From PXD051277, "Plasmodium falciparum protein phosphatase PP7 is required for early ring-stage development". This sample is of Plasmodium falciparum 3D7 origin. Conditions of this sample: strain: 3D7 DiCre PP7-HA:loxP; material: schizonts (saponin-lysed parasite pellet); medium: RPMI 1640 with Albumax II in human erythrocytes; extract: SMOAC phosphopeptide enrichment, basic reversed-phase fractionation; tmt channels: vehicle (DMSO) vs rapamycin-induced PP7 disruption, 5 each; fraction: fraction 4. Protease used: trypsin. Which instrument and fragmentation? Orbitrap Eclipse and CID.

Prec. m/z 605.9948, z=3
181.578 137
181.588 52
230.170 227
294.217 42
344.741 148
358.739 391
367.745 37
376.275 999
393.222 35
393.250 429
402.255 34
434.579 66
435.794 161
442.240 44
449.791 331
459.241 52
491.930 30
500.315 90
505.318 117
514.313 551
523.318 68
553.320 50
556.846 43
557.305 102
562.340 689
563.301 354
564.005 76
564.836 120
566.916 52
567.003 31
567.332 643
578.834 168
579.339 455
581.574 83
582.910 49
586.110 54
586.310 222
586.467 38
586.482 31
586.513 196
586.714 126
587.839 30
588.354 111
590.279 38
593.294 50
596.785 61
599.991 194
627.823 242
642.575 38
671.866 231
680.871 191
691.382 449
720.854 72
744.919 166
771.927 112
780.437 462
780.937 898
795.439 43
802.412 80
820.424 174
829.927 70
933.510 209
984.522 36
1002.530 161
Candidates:
- (+229.16)-K(+229.16)ES(+79.97)LEEGEK(+229.16) [near certain, 99%]
Modifications: a TMT 6/10/11-plex tag on the N-terminus, a TMT 6/10/11-plex tag on K1, phosphorylation on S3 and a TMT 6/10/11-plex tag on K9
Calculated monoisotopic mass: 1814.9635 Da
Error: -0.5 ppm
Cleavages seen: 8 of 8
Protein match: Apurinic-apyrimidinic endonuclease 1 (APN1, Q8IE02)
Residues: 162-170
Neutral mass: 1814.963 Da
Residues whose order the peaks leave open: none
Labelled peaks:
181.578 137 ?
181.588 52 ?
230.170 227 cleaved tag
294.217 42 b1++
344.741 148 ?
358.739 391 b2++
367.745 37 ?
376.275 999 y1
393.222 35 ?
393.250 429 b3-H3PO4++
402.255 34 ?
434.579 66 ?
435.794 161 ?
442.240 44 b3++
449.791 331 b4-H3PO4++
459.241 52 ?
491.930 30 ?
500.315 90 ?
505.318 117 y2
514.313 551 b5-H3PO4++
523.318 68 ?
553.320 50 ?
556.846 43 ?
557.305 102 ?
562.340 689 y3
563.301 354 b5++
564.005 76 ?
564.836 120 ?
566.916 52 ?
567.003 31 ?
567.332 643 ?
578.834 168 b6-H3PO4++
579.339 455 ?
581.574 83 ?
582.910 49 ?
586.110 54 ?
586.310 222 ?
586.467 38 ?
586.482 31 ?
586.513 196 ?
586.714 126 ?
587.839 30 ?
588.354 111 ?
590.279 38 ?
593.294 50 ?
596.785 61 ?
599.991 194 precursor-H2O+++
627.823 242 b6++
642.575 38 ?
671.866 231 b8-H3PO4++
680.871 191 ?
691.382 449 y4
720.854 72 b8++
744.919 166 ?
771.927 112 ?
780.437 462 ?
780.937 898 ?
795.439 43 ?
802.412 80 y5-H2O
820.424 174 y5
829.927 70 ?
933.510 209 y6
984.522 36 ?
1002.530 161 y7-H3PO4